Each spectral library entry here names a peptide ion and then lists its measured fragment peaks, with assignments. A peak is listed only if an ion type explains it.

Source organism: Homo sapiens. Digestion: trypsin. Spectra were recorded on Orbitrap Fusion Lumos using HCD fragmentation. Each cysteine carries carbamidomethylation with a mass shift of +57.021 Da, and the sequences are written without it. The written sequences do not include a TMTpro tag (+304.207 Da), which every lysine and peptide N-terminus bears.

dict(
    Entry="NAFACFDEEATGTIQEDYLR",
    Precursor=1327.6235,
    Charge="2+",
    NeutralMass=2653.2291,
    MZ=np.array([158.092,175.119,271.176,288.203,305.214,391.263,419.258,451.266,462.300,490.295,566.293,609.369,637.363,680.405,695.335,708.400,806.371,823.395,840.436,868.431,936.478,987.504,1015.499,1037.526,1094.547,1130.525,1195.594,1196.598,1259.569,1266.632,1267.635,1319.116,1319.613,1360.617,1388.611,1389.613,1395.674,1396.677,1459.648,1460.650,1506.705,1507.708,1524.716,1525.719,1560.697,1561.699,1622.726,1639.741,1640.744,1786.812,1787.812,1946.839]),
    rel_int=np.array([47,368,59,52,142,120,826,1000,219,762,275,236,766,71,113,522,54,200,112,286,121,65,124,86,293,470,202,224,163,431,432,281,581,51,220,262,227,265,129,149,84,149,579,829,73,97,61,179,261,128,263,118]),
    annotation=["y1-NH3+","y1+","y2-NH3+","y2+","whole tag","a1+","b1+","y3+","a2+","b2+","y4+","a3+","b3+","a4+","y5+","b4+","y6-NH3+","y6+","a5+","b5+","y7+","a6+","b6+","y8+","y9+","b7+","y10+","y10+ isotope","b8+","y11+","y11+ isotope","prec-NH3++","prec-NH3++ isotope","a9+","b9+","b9+ isotope","y12+","y12+ isotope","b10+","b10+ isotope","y13-H2O+","y13-H2O+ isotope","y13+","y13+ isotope","b11+","b11+ isotope","y14-NH3+","y14+","y14+ isotope","y15+","y15+ isotope","y16+"]
)
Match confidence: 99%